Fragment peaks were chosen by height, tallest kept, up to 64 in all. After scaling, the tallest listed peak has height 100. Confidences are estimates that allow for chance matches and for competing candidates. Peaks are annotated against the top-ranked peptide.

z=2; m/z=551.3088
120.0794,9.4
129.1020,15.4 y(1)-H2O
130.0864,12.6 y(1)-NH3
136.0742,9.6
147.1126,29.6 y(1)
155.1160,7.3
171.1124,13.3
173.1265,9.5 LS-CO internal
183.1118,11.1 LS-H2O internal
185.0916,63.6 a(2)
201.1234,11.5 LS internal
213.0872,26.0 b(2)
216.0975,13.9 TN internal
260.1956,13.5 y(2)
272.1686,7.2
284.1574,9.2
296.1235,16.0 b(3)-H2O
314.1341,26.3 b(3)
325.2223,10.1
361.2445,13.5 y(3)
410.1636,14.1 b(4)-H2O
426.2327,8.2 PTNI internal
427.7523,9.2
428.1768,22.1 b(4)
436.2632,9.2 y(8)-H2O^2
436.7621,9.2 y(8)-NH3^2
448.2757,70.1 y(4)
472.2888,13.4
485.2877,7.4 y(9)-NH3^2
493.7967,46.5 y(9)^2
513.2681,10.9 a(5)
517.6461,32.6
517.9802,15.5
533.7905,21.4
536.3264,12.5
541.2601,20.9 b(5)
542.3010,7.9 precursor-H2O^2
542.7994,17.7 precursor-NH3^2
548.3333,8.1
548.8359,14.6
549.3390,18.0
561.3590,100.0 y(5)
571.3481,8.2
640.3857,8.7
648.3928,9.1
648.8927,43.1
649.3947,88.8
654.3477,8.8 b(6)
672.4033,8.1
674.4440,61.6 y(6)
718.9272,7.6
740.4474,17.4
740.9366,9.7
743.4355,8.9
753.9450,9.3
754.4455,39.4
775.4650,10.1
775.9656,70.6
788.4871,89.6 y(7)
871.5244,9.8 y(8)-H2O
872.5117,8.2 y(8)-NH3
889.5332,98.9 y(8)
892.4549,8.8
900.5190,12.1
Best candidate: DPTNILSTIK
Chance of being right: 99%
Other contenders: none
Mods: none
Elemental formula: C48H84N12O17
Theoretical neutral mass: 1100.6077 Da
Error: -4.3 ppm
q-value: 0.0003
Residues whose order the peaks leave open: none

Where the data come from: Proteins were subjected to digestion with trypsin. Spectra from LTQ Orbitrap Elite, fragmentation method HCD.